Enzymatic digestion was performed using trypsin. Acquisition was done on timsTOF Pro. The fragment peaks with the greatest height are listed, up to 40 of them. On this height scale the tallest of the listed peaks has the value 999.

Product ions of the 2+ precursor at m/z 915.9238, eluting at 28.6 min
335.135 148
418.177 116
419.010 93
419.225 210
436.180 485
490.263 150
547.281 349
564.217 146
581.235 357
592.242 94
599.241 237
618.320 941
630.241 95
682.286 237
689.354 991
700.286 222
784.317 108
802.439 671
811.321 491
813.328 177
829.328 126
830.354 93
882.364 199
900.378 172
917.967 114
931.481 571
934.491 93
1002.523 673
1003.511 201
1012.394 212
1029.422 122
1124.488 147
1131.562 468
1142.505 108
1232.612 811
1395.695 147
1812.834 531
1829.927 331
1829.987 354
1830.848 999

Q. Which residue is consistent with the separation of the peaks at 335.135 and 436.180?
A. Spacing 101.045 -> threonine (T), residue mass 101.048.

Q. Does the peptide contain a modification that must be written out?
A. No, none to report.

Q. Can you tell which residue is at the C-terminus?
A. Lysine, symbol K.

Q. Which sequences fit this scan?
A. GNYTYTEAELAAGANTGK, confident, 99%

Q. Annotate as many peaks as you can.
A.
y4: 419.225
y5: 490.263
y6: 547.281
y7: 618.320
y8: 689.354
y9: 802.439
y10: 931.481
y11: 1002.523
y12: 1131.562
y13: 1232.612
y14: 1395.695
b3: 335.135
b4: 436.180
b5: 599.241
b6: 700.286
b7: 829.328
b8: 900.378
b9: 1029.422
b10: 1142.505
b4-H2O: 418.177
b5-H2O: 581.235
b6-H2O: 682.286
b7-H2O: 811.321
b8-H2O: 882.364
b9-NH3: 1012.394
b10-H2O: 1124.488
parent: 1830.848

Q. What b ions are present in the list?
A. b3, b4, b5, b6, b7, b8, b9 and b10.

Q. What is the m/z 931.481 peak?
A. m/z 931.481: y10, the last 10 residues (ELAAGANTGK), charge 1+.

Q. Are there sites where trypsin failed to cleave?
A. Zero missed sites.

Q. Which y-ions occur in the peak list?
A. y4, y5, y6, y7, y8, y9, y10, y11, y12, y13 and y14.